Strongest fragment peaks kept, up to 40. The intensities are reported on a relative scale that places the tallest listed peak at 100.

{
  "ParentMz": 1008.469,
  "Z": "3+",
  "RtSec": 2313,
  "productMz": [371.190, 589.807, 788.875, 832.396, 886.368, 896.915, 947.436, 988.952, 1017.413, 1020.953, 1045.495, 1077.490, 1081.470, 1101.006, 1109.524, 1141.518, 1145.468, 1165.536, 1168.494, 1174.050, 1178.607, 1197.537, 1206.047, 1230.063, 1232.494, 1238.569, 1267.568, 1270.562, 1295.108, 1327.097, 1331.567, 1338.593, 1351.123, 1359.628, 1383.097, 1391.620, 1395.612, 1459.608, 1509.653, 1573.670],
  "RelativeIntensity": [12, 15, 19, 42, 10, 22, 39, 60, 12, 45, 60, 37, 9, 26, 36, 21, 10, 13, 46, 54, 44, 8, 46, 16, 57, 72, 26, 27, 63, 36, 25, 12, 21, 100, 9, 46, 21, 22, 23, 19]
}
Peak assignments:
371.190	b3
589.807	y9 2+
788.875	y13 2+
832.396	y14 2+
896.915	y15 2+
947.436	y16 2+
988.952	y17-CH4SO 2+
1020.953	y17 2+
1045.495	y18-CH4SO 2+
1077.490	y18 2+
1109.524	y19-CH4SO 2+
1141.518	y19 2+
1174.050	y20-CH4SO 2+
1178.607	y9
1197.537	y20-NH3 2+
1206.047	y20 2+
1238.569	y21-CH4SO 2+
1270.562	y21 2+
1295.108	y22-CH4SO 2+
1327.097	y22 2+
1359.628	y23-CH4SO 2+
1383.097	y23-NH3 2+
1391.620	y23 2+
Top hit: LQELEEQIM[Oxidation]TESGPEDERLEALYER
Estimated confidence: high, 99%
Formula: C127H203N33O50S
Calculated mass: 3022.4077 Da
Cleavages seen: 12 of 24
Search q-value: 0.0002
Observed mass: 3022.385 Da
Stretches of unproven order: L1-Q2, G13-D16, E17-R25
Probable second peptide in the scan: DLTLNGAVSQMYNEM[Oxidation]ASR/2 at m/z 1008.46, with y7 886.368, y9 1145.468, y10 1232.494, y11 1331.567, y13 1459.608, y14 1573.670

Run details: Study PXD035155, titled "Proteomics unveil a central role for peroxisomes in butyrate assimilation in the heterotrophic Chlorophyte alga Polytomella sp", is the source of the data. This sample is of Polytomella sp. SAG 198.80 origin. Sample details: strain: SAG 198.80; material: cells; medium: HAP medium with acetate (1 gC/L); time: exponential growth phase. enzyme=trypsin. MS used: Q Exactive HF.